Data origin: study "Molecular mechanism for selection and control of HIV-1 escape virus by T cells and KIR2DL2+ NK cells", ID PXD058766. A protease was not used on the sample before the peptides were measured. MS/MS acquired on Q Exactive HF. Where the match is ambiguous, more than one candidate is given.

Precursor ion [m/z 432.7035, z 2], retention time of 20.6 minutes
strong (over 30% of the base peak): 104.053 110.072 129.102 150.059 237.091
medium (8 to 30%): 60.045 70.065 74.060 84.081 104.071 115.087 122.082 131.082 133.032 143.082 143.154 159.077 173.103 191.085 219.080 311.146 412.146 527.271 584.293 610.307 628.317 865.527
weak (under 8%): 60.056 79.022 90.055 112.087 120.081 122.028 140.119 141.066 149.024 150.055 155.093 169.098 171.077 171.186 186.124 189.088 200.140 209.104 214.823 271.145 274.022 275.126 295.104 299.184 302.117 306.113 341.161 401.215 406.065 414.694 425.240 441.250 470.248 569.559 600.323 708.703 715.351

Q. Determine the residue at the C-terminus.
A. M, methionine.

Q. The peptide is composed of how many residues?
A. Residues: 9.

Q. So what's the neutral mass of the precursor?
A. That works out to 863.392 Da: (m/z − 1.00728) × 2.

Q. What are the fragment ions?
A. 60.045 (imm S), 74.060 (imm T), 104.053 (imm M), 112.087 (imm R-NH3), 115.087 (a2), 143.082 (b2), 150.059 (y1), 219.080 (y2-H2O), 237.091 (y2), 299.184 (b3), 470.248 (b5), 527.271 (b6), 600.323 (a7), 610.307 (b7-H2O), 628.317 (b7), 715.351 (b8)

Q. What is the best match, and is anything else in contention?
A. AARGNGTSM
Match probability: 99%
Other possibilities: -

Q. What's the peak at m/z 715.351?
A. m/z 715.351 is labelled b8, which refers to the first 8 residues (AARGNGTS), charge 1+.

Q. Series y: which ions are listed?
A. y1 and y2.

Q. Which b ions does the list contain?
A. b2, b3, b5, b6, b7 and b8.